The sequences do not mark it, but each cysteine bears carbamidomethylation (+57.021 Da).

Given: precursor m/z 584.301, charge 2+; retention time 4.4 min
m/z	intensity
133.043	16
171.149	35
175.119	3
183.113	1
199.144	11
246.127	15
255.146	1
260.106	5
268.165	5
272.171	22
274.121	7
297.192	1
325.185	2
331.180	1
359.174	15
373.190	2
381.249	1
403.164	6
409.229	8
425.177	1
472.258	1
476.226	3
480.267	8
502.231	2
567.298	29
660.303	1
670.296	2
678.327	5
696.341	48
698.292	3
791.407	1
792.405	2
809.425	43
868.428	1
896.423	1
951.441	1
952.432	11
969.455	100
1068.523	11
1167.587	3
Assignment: VVCLESAHPR (confidence 99%)
Chemical formula: C49H82N16O15S | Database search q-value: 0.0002 | Residues the ladder does not order: none
Fragment matches:
969.455  y8
696.341  y6
809.425  y7
171.149  a2
567.298  y5
272.171  y2
133.043  immonium C(cam)
246.127  internal CL-28
359.174  b3
199.144  b2
1068.523  y9
952.432  y8-17
409.229  y3
480.267  y4
274.121  internal CL
403.164  internal CLE
678.327  y6-18
260.106  internal VC
1167.587  prec
476.226  y8-18^2
175.119  y1
502.231  internal VCLE
373.190  internal VCL
792.405  y7-17
255.146  y2-17
896.423  b8
868.428  a8
331.180  a3
951.441  y8-18
791.407  y7-18
472.258  b4
425.177  internal ESAH

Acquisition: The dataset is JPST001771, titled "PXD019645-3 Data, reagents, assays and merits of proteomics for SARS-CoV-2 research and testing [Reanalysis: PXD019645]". Sample details: material: cells. Cleaved with trypsin. The data come from Orbitrap Fusion Lumos.